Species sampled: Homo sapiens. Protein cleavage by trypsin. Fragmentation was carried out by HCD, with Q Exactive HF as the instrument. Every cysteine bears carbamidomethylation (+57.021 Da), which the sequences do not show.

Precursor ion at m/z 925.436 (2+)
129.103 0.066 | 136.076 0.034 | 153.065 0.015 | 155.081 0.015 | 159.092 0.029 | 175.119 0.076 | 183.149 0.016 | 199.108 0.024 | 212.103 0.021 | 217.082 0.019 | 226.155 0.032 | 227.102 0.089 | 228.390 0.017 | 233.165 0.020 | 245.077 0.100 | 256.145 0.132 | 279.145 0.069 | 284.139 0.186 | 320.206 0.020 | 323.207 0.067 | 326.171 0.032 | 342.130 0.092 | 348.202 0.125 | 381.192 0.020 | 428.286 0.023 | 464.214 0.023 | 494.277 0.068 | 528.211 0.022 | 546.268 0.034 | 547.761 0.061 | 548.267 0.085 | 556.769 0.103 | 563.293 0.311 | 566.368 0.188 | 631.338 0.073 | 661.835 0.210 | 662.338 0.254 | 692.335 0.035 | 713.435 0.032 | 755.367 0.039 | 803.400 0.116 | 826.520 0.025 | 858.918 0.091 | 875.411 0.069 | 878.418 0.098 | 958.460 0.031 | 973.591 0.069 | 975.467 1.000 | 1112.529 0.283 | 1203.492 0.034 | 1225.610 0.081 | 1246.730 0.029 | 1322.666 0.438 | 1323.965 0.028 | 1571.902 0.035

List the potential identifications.
DEPWPIHPWEPGSFR, 99%

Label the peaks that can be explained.
  175.119 y1
  563.293 y5
  692.335 y6
  878.418 y7
  975.467 y8
  1112.529 y9
  556.769 y9(2+)
  1225.610 y10
  1322.666 y11
  661.835 y11(2+)
  803.400 y13(2+)
  245.077 b2
  342.130 b3
  528.211 b4
  875.411 b7
  546.268 y5-NH3
  547.761 y9-H2O(2+)
  858.918 y14-H2O(2+)
  217.082 a2
  155.081 int(PG)
  199.108 int(EP-CO)
  227.102 int(EP)
  256.145 int(PW-CO)
  284.139 int(PW)
  348.202 int(PIH)
  381.192 int(PWP)
  494.277 int(PWPI)
  631.338 int(PWPIH)
  159.092 imm(W)
  662.338 y11(2+) 13C

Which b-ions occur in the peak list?
b2, b3, b4 and b7.

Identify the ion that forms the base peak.
Ion: y8. m/z: 975.467. Corresponds to the last 8 residues (PWEPGSFR), charge 1+.